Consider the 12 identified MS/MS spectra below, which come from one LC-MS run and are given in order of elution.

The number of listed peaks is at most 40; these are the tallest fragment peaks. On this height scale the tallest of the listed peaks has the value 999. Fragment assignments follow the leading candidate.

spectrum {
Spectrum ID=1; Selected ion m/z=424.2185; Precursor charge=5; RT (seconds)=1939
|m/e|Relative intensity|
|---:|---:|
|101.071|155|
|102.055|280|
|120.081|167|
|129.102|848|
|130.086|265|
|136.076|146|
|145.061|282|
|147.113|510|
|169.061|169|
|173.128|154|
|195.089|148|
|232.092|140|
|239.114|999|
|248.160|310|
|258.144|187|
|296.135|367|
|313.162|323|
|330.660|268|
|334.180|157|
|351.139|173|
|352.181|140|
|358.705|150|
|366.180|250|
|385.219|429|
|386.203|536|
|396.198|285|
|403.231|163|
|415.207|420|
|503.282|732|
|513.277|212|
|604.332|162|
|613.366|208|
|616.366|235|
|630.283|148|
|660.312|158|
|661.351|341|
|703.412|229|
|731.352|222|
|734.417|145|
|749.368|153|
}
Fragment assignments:
- 147.113: y1+ +K
- 403.231: y3+ +QQ
- 613.366: y5+ +PL
- 385.219: b3+ +IRD
- 513.277: b4+ +Q
- 660.312: b5+ +M[+15.9949]
- 330.660: b5++
- 731.352: b6+ +A
- 366.180: b6++
- 129.102: y1-H2O+
- 130.086: y1-NH3+
- 258.144: y2-NH3+
- 386.203: y3-NH3+
- 101.071: immonium Q
- 102.055: immonium E
Assignment: IRDQM[+15.9949]AATEQDKTPLQQK
Confidence in the match: very likely
Molecular formula: C87H149N27O32S
Cleavages seen: 7 of 17
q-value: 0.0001
Source protein: Sarcoplasmic/endoplasmic reticulum calcium ATPase 1 (Atp2a1, Q8R429)
Measured neutral mass: 2116.056 Da
Order not fixed by the main ion series: I1-D3, A7-T13, P14-L15

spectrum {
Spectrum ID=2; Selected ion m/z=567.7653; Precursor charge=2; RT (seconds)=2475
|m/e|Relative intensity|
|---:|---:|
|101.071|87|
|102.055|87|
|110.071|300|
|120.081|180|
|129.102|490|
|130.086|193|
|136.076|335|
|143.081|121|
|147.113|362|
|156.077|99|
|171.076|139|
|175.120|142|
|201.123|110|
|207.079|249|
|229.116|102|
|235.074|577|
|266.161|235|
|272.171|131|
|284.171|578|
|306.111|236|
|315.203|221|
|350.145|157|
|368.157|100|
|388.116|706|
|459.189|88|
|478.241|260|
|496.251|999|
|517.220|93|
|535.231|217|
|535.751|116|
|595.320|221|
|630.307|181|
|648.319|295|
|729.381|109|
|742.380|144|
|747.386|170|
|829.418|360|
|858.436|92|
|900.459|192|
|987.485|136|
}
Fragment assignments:
- 147.113: y1+ +K
- 284.171: y2+ +H
- 496.251: y4+ +PD
- 595.320: y5+ +V
- 742.380: y6+ +F
- 829.418: y7+ +S
- 900.459: y8+ +A
- 987.485: y9+ +S
- 235.074: b2+ +M[+15.9949]S
- 306.111: b3+ +A
- 129.102: y1-H2O+
- 130.086: y1-NH3+
- 266.161: y2-H2O+
- 478.241: y4-H2O+
- 171.076: b2-CH4SO+
- 207.079: a2+
- 350.145: internal PDH
- 110.071: immonium H
- 120.081: immonium F
Assignment: M[+15.9949]SASFVPDHK
Confidence in the match: near certain
Molecular formula: C49H75N13O16S
Cleavages seen: 8 of 9
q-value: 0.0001
Source protein: Ryanodine receptor 1 (Ryr1, E9PZQ0)
Measured neutral mass: 1133.516 Da
Order not fixed by the main ion series: P7-D8

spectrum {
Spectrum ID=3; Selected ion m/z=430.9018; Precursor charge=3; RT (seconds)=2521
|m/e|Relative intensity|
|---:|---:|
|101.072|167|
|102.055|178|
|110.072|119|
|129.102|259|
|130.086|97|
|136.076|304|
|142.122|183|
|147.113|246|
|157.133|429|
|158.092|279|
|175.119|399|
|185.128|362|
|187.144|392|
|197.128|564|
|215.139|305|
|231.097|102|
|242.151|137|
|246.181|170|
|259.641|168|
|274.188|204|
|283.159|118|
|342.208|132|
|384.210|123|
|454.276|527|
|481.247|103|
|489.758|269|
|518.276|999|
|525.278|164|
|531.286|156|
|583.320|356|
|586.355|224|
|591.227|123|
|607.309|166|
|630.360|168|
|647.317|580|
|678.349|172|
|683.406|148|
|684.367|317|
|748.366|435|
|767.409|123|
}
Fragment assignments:
- 175.119: y1+ +R
- 274.188: y2+ +V
- 531.286: y4+ +QE
- 630.360: y5+ +V
- 767.409: y6+ +H
- 384.210: y6++
- 489.758: y8++ +PN
- 525.278: y9++ +A
- 242.151: b3+ +GAL
- 158.092: y1-NH3+
- 481.247: y8-NH3++
- 101.072: a2+
- 102.055: immonium E
- 110.072: immonium H
Assignment: GALAPNHVQEVR
Confidence in the match: near certain
Molecular formula: C55H91N19O17
Cleavages seen: 7 of 11
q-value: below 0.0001
Source protein: Leucine-rich single-pass membrane protein 2 (Lsmem2, A0A571BE98)
Measured neutral mass: 1289.684 Da
Order not fixed by the main ion series: G1-L3, P5-N6, Q9-E10

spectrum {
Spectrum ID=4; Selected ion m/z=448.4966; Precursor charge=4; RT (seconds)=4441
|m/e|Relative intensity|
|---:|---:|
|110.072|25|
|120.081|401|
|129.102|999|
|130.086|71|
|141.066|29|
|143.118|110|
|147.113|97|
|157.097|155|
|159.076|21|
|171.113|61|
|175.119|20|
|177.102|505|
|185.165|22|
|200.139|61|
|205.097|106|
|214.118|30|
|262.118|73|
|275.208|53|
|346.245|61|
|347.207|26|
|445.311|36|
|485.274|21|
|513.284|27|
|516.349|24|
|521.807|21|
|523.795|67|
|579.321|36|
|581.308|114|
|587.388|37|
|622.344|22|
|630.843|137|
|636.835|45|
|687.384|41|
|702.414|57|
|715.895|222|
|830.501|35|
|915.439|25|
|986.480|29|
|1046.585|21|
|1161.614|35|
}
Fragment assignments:
- 147.113: y1+ +K
- 275.208: y2+ +K
- 346.245: y3+ +A
- 445.311: y4+ +V
- 516.349: y5+ +A
- 587.388: y6+ +A
- 702.414: y7+ +D
- 830.501: y8+ +K
- 1046.585: y10+ +SE
- 523.795: y10++
- 1161.614: y11+ +D
- 581.308: y11++
- 630.843: y12++ +V
- 687.384: y13++ +L
- 715.895: y14++ +G
- 157.097: b2+ +GV
- 214.118: b3+ +G
- 130.086: y1-NH3+
- 513.284: b6-H2O+
- 129.102: a2+
- 143.118: internal GL-CO
- 171.113: internal GL
- 177.102: internal GF-CO
- 200.139: internal AK
- 205.097: internal GF
- 262.118: internal GFG
- 120.081: immonium F
Assignment: GVGFGLVDSEKDAAVAKK
Confidence in the match: near certain
Molecular formula: C79H131N21O26
Cleavages seen: 15 of 17
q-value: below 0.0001
Source protein: Calsequestrin-1 (Casq1, O09165)
Measured neutral mass: 1789.957 Da
Order not fixed by the main ion series: G1-V2, S9-E10

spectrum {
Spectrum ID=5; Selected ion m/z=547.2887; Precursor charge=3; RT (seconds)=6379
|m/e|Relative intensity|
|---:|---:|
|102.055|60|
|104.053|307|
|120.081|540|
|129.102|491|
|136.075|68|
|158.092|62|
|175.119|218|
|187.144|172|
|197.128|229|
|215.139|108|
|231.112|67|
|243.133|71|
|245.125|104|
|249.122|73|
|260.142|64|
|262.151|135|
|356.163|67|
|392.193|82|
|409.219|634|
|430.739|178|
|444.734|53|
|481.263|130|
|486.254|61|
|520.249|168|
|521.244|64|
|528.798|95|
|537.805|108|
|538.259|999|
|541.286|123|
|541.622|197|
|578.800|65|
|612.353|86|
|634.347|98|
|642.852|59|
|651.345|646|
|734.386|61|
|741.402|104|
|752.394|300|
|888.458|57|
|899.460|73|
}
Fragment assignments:
- 175.119: y1+ +R
- 262.151: y2+ +S
- 409.219: y3+ +F
- 538.259: y4+ +E
- 651.345: y5+ +L
- 752.394: y6+ +T
- 899.460: y7+ +F
- 578.800: y9++ +KE
- 642.852: y10++ +K
- 356.163: b3+ +[-17.0265]-QLM
- 612.353: b5+ +KK
- 741.402: b6+ +E
- 888.458: b7+ +F
- 444.734: b7++
- 158.092: y1-NH3+
- 245.125: y2-NH3+
- 392.193: y3-NH3+
- 520.249: y4-H2O+
- 734.386: y6-H2O+
- 634.347: y10-NH3++
- 486.254: b8-H2O++
- 197.128: a2+
- 541.286: p-H2O+++
- 187.144: internal TL-CO
- 215.139: internal TL
- 231.112: internal FT-H2O
- 243.133: internal LE
- 249.122: internal FT
- 260.142: internal MK
- 102.055: immonium E
- 104.053: immonium M
- 120.081: immonium F
- 541.622: p-H2O+++ isotope
Assignment: [-17.0265]-QLMKKEFTLEFSR
Confidence in the match: near certain
Molecular formula: C75H118N18O21S
Cleavages seen: 10 of 12
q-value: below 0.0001
Measured neutral mass: 1638.844 Da
Order not fixed by the main ion series: Q1-M3

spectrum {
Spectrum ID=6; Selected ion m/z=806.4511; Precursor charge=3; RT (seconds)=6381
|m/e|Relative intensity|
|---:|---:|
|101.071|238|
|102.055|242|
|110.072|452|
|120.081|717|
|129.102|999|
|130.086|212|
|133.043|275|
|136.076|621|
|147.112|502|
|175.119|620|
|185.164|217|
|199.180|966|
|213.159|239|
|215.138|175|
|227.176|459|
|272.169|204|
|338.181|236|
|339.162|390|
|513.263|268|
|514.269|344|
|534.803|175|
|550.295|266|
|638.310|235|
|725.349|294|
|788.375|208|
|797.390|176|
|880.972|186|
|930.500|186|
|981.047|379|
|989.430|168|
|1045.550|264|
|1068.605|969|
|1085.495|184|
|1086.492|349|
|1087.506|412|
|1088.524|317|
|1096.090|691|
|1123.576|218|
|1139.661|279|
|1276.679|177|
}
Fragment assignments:
- 147.112: y1+ +K
- 1068.605: y10+
- 534.803: y10++
- 1139.661: y11+ +A
- 1276.679: y12+ +H
- 880.972: y17++
- 981.047: y19++ +TV
- 1045.550: y20++ +E
- 1096.090: y21++ +T
- 227.176: b2+ +LL
- 129.102: y1-H2O+
- 130.086: y1-NH3+
- 199.180: a2+
- 101.071: immonium Q
- 102.055: immonium E
- 110.072: immonium H
Assignment: LLTETVNSVIAHAPPSAQEALKK
Confidence in the match: very likely
Molecular formula: C107H181N29O34
Cleavages seen: 8 of 22
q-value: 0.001
Source protein: Dystrophin (Dmd, P11531)
Measured neutral mass: 2416.331 Da
Order not fixed by the main ion series: T5-V6, N7-A11, P14-K22

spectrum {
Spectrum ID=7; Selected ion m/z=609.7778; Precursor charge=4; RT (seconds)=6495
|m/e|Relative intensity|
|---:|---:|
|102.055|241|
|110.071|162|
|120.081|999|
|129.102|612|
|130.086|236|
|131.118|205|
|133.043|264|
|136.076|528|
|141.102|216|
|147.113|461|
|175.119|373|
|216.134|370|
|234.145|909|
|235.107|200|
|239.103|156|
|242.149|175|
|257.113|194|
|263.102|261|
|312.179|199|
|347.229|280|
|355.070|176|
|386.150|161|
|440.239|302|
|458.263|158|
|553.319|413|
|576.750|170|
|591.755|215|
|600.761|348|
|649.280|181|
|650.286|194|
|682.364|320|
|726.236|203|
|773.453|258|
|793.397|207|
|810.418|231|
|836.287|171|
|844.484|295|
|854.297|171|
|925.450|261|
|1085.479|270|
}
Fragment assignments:
- 175.119: y1+ +R
- 312.179: y2+ +H
- 440.239: y3+ +Q
- 553.319: y4+ +L
- 682.364: y5+ +E
- 810.418: y6+ +Q
- 925.450: y7+ +D
- 1085.479: y8+ +C[+57.0215]
- 242.149: b2+ +LQ
- 793.397: y6-NH3+
- 102.055: immonium E
- 110.071: immonium H
- 120.081: immonium F
- 133.043: immonium C(cam)
- 136.076: immonium Y
Assignment: LQM[+15.9949]C[+57.0215]HLLEYFC[+57.0215]DQELQHR
Confidence in the match: near certain
Molecular formula: C104H158N30O32S3
Cleavages seen: 9 of 17
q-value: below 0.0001
Source protein: Ryanodine receptor 1 (Ryr1, E9PZQ0)
Measured neutral mass: 2435.082 Da
Order not fixed by the main ion series: L1-Q2, M3-F10

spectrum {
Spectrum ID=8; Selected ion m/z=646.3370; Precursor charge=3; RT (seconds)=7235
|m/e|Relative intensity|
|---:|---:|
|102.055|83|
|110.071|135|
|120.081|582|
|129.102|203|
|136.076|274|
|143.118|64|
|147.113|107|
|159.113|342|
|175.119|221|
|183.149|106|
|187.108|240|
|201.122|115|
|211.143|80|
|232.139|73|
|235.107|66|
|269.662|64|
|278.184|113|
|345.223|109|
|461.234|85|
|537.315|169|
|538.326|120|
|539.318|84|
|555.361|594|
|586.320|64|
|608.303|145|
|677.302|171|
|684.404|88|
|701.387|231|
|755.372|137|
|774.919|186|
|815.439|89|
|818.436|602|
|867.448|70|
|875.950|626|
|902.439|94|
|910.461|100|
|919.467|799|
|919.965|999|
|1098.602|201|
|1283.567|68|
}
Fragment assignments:
- 175.119: y1+ +R
- 232.139: y2+ +G
- 345.223: y3+ +L
- 555.361: y5+ +PI
- 278.184: y5++
- 684.404: y6+ +E
- 815.439: y7+ +M
- 1098.602: y10+ +PSV
- 701.387: y12++ +FR
- 774.919: y13++ +F
- 818.436: y14++ +S
- 875.950: y15++ +D
- 919.467: y16++ +S
- 187.108: b2+ +VS
- 910.461: y16-H2O++
- 159.113: a2+
- 183.149: internal PI-CO
- 211.143: internal PI
- 235.107: internal SF
- 102.055: immonium E
- 120.081: immonium F
- 919.965: y16++ isotope
Assignment: VSDSFFRPSVMEPILGR
Confidence in the match: near certain
Molecular formula: C87H137N23O25S
Cleavages seen: 12 of 16
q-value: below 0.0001
Source protein: Perilipin-1 (Plin1, Q8CGN5)
Measured neutral mass: 1935.989 Da
Order not fixed by the main ion series: F6-R7, P8-V10, P13-I14

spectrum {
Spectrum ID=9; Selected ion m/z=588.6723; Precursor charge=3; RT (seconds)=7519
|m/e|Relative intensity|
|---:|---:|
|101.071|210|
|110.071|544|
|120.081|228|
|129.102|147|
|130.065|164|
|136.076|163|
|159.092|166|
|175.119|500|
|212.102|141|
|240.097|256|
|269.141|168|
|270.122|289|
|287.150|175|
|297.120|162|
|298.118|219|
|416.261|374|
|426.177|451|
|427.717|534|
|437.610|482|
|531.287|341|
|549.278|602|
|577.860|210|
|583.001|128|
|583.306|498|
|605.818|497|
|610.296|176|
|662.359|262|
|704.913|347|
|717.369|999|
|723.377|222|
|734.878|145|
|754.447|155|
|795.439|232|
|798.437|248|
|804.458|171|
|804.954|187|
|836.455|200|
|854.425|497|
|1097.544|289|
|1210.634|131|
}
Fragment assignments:
- 175.119: y1+ +R
- 577.860: y9++
- 240.097: b2+ +[-17.0265]-QQ
- 610.296: b5+ +VDR
- 723.377: b6+ +L
- 836.455: b7+ +L
- 795.439: b13++
- 798.437: y6-NH3+
- 704.913: y11-NH3++
- 754.447: y12-NH3++
- 212.102: a2+
- 583.001: p-NH3+++
- 101.071: immonium Q
- 159.092: immonium W
Assignment: [-17.0265]-QQVDRLLLGLRWQR
Confidence in the match: very likely
Molecular formula: C79H130N26O20
Cleavages seen: 5 of 13
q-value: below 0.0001
Source protein: Synaptophysin-like protein 2 (Sypl2, O89104)
Measured neutral mass: 1762.995 Da
Order not fixed by the main ion series: Q1-Q2, V3-R5, L8-Q13

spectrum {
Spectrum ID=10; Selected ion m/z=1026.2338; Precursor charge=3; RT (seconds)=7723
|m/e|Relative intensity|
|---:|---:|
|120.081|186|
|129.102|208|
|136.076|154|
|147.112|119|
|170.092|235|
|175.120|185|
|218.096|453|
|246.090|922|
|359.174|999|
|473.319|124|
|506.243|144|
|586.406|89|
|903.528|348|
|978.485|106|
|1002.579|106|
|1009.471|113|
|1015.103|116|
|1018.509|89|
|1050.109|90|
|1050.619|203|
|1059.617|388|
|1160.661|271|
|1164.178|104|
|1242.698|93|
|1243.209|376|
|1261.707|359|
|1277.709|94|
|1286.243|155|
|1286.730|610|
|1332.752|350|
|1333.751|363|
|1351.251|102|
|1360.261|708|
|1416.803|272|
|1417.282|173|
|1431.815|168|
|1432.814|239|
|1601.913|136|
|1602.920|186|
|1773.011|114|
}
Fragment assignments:
- 175.120: y1+ +R
- 473.319: y4+ +GKI
- 586.406: y5+ +I
- 903.528: y8+ +STE
- 1002.579: y9+ +V
- 1059.617: y10+ +G
- 1160.661: y11+ +T
- 1261.707: y12+ +T
- 1332.752: y13+ +A
- 1431.815: y14+ +V
- 1601.913: y16+ +GI
- 1050.109: y22++
- 1242.698: y26++
- 1286.243: y27++ +S
- 246.090: b2+ +NM
- 359.174: b3+ +L
- 506.243: b4+ +F
- 978.485: b9+
- 1277.709: y27-NH3++
- 1351.251: y28-NH3++
- 218.096: a2+
- 120.081: immonium F
- 1050.619: y22++ isotope
- 1333.751: y13+ isotope
- 1432.814: y14+ isotope
- 1602.920: y16+ isotope
Assignment: NMLFSGTNIAAGKAVGIVATTGVSTEIGKIR
Confidence in the match: near certain
Molecular formula: C134H230N38O42S
Cleavages seen: 16 of 30
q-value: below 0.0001
Source protein: Sarcoplasmic/endoplasmic reticulum calcium ATPase 1 (Atp2a1, Q8R429)
Measured neutral mass: 3075.680 Da
Order not fixed by the main ion series: N1-M2, G6-I9, A10-V15, G16-I17, S24-E26, G28-I30

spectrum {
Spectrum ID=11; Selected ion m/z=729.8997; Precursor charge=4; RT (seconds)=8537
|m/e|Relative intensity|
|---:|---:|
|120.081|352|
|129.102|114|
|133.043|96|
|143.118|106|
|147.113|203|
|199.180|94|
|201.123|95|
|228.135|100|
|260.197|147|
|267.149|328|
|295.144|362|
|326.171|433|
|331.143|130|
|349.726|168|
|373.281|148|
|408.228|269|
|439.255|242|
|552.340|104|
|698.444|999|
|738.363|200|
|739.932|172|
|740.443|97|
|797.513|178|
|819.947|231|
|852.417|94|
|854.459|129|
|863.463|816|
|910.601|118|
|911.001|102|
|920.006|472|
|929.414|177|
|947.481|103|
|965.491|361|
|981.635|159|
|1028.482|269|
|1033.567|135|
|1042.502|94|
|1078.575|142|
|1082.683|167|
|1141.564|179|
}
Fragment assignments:
- 147.113: y1+ +K
- 260.197: y2+ +I
- 373.281: y3+ +L
- 698.444: y6+ +PLD
- 349.726: y6++
- 797.513: y7+ +V
- 910.601: y8+ +L
- 981.635: y9+ +A
- 1082.683: y10+ +T
- 739.932: y14++
- 819.947: y15++ +C[+57.0215]
- 863.463: y16++ +S
- 920.006: y17++ +I
- 1033.567: y20++ +GGI
- 295.144: b2+ +FF
- 408.228: b3+ +L
- 738.363: b6+ +LC[+57.0215]G
- 965.491: b9+ +LGG
- 1078.575: b10+ +I
- 129.102: y1-H2O+
- 854.459: y16-H2O++
- 911.001: y17-H2O++
- 947.481: b9-H2O+
- 267.149: a2+
- 201.123: internal IS
- 228.135: internal GLG
- 326.171: internal PLD
- 331.143: internal LC[+57.0215]G
- 439.255: internal PLDL
- 552.340: internal PLDLI
- 120.081: immonium F
- 133.043: immonium C(cam)
Assignment: FFLLC[+57.0215]GLGGIISC[+57.0215]GTTHTALVPLDLIK
Confidence in the match: near certain
Molecular formula: C134H218N32O36S2
Cleavages seen: 17 of 26
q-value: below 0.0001
Source protein: Solute carrier family 25 member 3 (Slc25a3, G5E902)
Measured neutral mass: 2915.570 Da
Order not fixed by the main ion series: L4-G6, G14-H17, P22-D24

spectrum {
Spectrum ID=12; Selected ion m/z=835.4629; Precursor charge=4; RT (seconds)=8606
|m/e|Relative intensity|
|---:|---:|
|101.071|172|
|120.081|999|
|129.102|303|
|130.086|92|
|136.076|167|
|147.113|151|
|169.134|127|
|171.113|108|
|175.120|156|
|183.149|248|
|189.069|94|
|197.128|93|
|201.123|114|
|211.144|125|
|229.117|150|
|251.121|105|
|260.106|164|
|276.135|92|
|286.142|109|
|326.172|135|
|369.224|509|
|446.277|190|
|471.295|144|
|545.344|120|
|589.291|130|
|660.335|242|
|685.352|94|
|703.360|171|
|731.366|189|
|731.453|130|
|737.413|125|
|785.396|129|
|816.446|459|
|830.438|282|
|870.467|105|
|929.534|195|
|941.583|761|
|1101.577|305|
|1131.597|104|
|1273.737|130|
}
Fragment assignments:
- 147.113: y1+ +K
- 446.277: y3+ +WL
- 545.344: y4+ +V
- 941.583: y8+
- 471.295: y8++
- 1273.737: y11+ +GFQ
- 703.360: b7+
- 816.446: b8+ +L
- 929.534: b9+ +I
- 1101.577: b11+ +GD
- 129.102: y1-H2O+
- 130.086: y1-NH3+
- 685.352: b7-H2O+
- 169.134: internal PV-CO
- 171.113: internal IG
- 183.149: internal PI-CO
- 197.128: internal PV
- 201.123: internal LS
- 211.144: internal PI
- 229.117: internal VE
- 276.135: internal FQ
- 286.142: internal IGD
- 326.172: internal PVE
- 101.071: immonium Q
- 120.081: immonium F
Assignment: KLSDASTLIGDPVELQAVVEGFQPISVVWLK
Confidence in the match: very likely
Molecular formula: C154H248N36O46
Cleavages seen: 9 of 30
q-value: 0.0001
Source protein: Titin (Ttn, A2ASS6)
Measured neutral mass: 3337.822 Da
Order not fixed by the main ion series: K1-T7, G10-D11, P12-E20, G21-Q23, P24-V27, W29-L30

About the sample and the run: The sample was obtained from Mus musculus. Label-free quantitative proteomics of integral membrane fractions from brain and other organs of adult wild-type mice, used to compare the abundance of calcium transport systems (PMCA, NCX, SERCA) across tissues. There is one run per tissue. Sample details: genotype: wild type; material: skeletal muscle; extract: integral membrane fraction (carbonate-extracted); time: adult. The peptides result from digestion with trypsin.